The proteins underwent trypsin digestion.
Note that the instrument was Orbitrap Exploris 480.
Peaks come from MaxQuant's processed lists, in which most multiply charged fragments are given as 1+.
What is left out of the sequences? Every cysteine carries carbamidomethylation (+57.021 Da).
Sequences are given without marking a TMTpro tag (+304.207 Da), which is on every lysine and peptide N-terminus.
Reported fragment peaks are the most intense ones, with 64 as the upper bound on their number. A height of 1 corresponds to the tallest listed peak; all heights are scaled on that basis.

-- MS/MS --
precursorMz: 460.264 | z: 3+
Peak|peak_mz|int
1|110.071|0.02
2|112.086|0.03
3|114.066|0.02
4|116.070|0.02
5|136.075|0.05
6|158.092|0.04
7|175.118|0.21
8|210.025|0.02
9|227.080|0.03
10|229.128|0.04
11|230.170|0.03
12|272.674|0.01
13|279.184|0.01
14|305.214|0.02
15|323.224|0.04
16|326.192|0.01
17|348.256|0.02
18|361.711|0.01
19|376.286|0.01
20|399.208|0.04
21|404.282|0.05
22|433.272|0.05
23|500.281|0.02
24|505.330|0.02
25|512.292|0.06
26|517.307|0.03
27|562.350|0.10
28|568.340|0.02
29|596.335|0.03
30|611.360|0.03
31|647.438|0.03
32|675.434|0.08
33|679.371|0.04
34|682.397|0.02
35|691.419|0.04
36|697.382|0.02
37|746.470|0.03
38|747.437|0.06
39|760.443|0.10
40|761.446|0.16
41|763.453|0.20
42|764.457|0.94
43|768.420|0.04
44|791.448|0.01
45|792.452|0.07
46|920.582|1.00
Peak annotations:
175.118,y1
512.292,y4
433.272,b2
136.075,Y immonium
399.208,y3
679.371,b4-H2O
158.092,y1-NH3
768.420,b5
596.335,b3
611.360,y5
112.086,R-NH3 immonium
305.214,cleaved tag
697.382,b4
682.397,y6
110.071,H immonium
348.256,a1
568.340,a3
Match: AGYTAVISHR - 0.99
Molecular formula: C55[13C]7H100N16[15N]2O17 | Observed mass: 1377.770 Da